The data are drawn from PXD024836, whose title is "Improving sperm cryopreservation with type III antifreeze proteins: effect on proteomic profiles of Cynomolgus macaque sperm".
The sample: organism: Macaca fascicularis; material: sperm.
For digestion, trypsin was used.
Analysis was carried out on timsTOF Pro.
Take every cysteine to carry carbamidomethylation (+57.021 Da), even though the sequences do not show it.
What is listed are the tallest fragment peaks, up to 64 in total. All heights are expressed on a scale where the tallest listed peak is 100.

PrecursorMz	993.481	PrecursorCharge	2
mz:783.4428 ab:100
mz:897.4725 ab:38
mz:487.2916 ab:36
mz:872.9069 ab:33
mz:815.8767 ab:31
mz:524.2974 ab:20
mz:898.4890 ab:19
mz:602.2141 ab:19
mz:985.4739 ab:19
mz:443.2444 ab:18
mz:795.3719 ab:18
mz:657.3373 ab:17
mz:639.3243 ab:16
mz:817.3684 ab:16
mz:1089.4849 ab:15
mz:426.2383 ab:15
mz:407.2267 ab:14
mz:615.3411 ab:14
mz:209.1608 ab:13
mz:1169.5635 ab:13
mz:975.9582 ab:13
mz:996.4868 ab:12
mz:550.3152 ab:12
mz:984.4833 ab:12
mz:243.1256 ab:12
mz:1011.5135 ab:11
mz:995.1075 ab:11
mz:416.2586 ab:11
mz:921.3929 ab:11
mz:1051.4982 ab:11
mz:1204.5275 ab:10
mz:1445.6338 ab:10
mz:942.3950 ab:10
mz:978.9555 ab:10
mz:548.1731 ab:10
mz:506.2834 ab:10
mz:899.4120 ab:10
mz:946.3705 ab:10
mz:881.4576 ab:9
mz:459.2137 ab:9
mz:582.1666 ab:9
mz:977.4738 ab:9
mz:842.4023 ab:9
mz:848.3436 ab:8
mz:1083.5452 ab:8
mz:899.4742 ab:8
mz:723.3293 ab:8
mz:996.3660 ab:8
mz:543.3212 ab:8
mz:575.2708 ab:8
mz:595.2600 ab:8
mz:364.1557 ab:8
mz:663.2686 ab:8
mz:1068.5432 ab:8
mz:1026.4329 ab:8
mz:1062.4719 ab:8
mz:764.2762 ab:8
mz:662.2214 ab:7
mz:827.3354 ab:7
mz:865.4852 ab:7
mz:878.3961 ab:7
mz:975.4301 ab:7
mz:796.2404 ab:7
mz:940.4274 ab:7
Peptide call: EILSVDCSANNPAQAQLR [firm]
Mods: only the fixed ones
Elemental formula: C81H136N26O30S
Intensity explained: 41%
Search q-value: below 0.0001
Measured neutral mass: 1984.947 Da
Interpreted peaks:
mz:783.4428 ab:100 = y_7
mz:897.4725 ab:38 = y_8
mz:487.2916 ab:36 = y_4
mz:872.9069 ab:33 = ?
mz:815.8767 ab:31 = y_15++
mz:524.2974 ab:20 = b_5-H2O
mz:898.4890 ab:19 = ?
mz:602.2141 ab:19 = ?
mz:985.4739 ab:19 = ?
mz:443.2444 ab:18 = b_4
mz:795.3719 ab:18 = ?
mz:657.3373 ab:17 = b_6
mz:639.3243 ab:16 = b_6-H2O
mz:817.3684 ab:16 = b_7
mz:1089.4849 ab:15 = b_10
mz:426.2383 ab:15 = ?
mz:407.2267 ab:14 = ?
mz:615.3411 ab:14 = y_5
mz:209.1608 ab:13 = ?
mz:1169.5635 ab:13 = ?
mz:975.9582 ab:13 = ?
mz:996.4868 ab:12 = ?
mz:550.3152 ab:12 = ?
mz:984.4833 ab:12 = precursor-H2O++
mz:243.1256 ab:12 = ?
mz:1011.5135 ab:11 = y_9
mz:995.1075 ab:11 = ?
mz:416.2586 ab:11 = y_3
mz:921.3929 ab:11 = ?
mz:1051.4982 ab:11 = ?
mz:1204.5275 ab:10 = ?
mz:1445.6338 ab:10 = ?
mz:942.3950 ab:10 = ?
mz:978.9555 ab:10 = ?
mz:548.1731 ab:10 = ?
mz:506.2834 ab:10 = ?
mz:899.4120 ab:10 = ?
mz:946.3705 ab:10 = ?
mz:881.4576 ab:9 = ?
mz:459.2137 ab:9 = ?
mz:582.1666 ab:9 = ?
mz:977.4738 ab:9 = ?
mz:842.4023 ab:9 = ?
mz:848.3436 ab:8 = ?
mz:1083.5452 ab:8 = ?
mz:899.4742 ab:8 = ?
mz:723.3293 ab:8 = ?
mz:996.3660 ab:8 = ?
mz:543.3212 ab:8 = ?
mz:575.2708 ab:8 = ?
mz:595.2600 ab:8 = ?
mz:364.1557 ab:8 = ?
mz:663.2686 ab:8 = ?
mz:1068.5432 ab:8 = ?
mz:1026.4329 ab:8 = ?
mz:1062.4719 ab:8 = ?
mz:764.2762 ab:8 = ?
mz:662.2214 ab:7 = ?
mz:827.3354 ab:7 = ?
mz:865.4852 ab:7 = ?
mz:878.3961 ab:7 = ?
mz:975.4301 ab:7 = b_9
mz:796.2404 ab:7 = ?
mz:940.4274 ab:7 = ?